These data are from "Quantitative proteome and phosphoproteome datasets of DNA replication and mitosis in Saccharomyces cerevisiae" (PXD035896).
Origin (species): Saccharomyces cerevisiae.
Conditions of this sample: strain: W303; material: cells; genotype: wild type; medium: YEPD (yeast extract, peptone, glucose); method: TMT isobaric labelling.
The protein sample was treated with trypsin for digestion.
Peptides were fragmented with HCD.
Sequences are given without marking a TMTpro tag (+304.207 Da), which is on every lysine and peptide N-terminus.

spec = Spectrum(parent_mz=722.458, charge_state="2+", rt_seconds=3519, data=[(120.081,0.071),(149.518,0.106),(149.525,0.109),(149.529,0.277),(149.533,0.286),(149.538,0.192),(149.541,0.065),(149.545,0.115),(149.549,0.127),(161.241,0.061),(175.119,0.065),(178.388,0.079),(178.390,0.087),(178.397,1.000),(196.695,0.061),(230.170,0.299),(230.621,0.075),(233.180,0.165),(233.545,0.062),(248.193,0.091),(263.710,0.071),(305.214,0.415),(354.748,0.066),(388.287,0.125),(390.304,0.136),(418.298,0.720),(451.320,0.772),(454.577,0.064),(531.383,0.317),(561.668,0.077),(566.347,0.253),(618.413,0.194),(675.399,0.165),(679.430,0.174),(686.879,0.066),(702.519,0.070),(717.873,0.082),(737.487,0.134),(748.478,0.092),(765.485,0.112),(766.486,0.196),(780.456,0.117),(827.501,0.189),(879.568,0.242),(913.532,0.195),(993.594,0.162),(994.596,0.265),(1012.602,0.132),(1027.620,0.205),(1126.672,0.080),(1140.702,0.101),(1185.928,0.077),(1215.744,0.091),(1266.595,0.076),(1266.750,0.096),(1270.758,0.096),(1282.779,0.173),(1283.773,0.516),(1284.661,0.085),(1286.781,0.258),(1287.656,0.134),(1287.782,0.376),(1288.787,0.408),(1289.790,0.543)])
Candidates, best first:
1. LISFIDK (about even, 50%)
2. ILSFIDK (about even, 50%)
I/L variants: identical fragment masses.
Ions assigned (best match): 120.08 imm F | 305.21 cleaved tag | 390.30 a1 | 418.30 b1 | 451.32 y1 | 531.38 b2 | 566.35 y2 | 618.41 b3 | 679.43 y3 | 737.49 a4 | 765.49 b4 | 913.53 y5 | 993.59 b6